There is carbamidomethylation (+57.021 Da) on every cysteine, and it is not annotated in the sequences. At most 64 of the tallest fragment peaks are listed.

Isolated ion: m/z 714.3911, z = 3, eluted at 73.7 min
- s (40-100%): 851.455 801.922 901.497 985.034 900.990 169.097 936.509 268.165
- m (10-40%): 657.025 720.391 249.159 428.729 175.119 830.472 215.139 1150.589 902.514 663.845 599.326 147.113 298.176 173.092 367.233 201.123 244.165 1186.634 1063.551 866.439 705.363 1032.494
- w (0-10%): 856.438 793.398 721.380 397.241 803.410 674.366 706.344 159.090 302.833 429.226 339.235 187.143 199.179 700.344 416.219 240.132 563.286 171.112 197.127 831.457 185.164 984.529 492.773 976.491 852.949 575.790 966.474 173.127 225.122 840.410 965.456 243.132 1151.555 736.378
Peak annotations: 169.10 internal AP, 171.11 internal AV, 173.09 b2, 175.12 y1, 215.14 internal IE-CO, 225.12 internal IE-H2O, 240.13 internal APA, 243.13 internal IE, 268.17 internal PAV, 367.23 internal PAVV, 428.73 y7^2+, 563.29 y5, 599.33 y10^2+, 657.03 y17^3+, 663.85 y11^2+, 700.34 y6, 720.39 y12^2+, 801.92 y13^2+, 851.46 y14^2+, 900.99 y15^2+, 901.50 y15^2+ iso1, 936.51 y16^2+, 985.03 y17^2+
Proposed peptide: TAPAVVYIEILDRHPFSGR
Reliability: 99%
PTMs: none
Molecular formula: C98H153N27O27
Calculated monoisotopic mass: 2140.1429 Da
Mass error: +4.0 ppm
Intensity explained: 67%
Bond coverage: 12 of 18
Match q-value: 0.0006
Source protein: Serine protease HTRA2, mitochondrial (Htra2, Q9JIY5)
Organism: Mus musculus
Residues the ladder does not order: T1-A2, I10-D12, P15-G18

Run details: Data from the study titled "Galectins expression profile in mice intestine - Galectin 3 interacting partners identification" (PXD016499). Sample source (organism): Mus musculus. Recorded for this sample: strain: C57BL/6; material: jejunum enterocytes. Protein cleavage by trypsin. Fragmentation was done with HCD.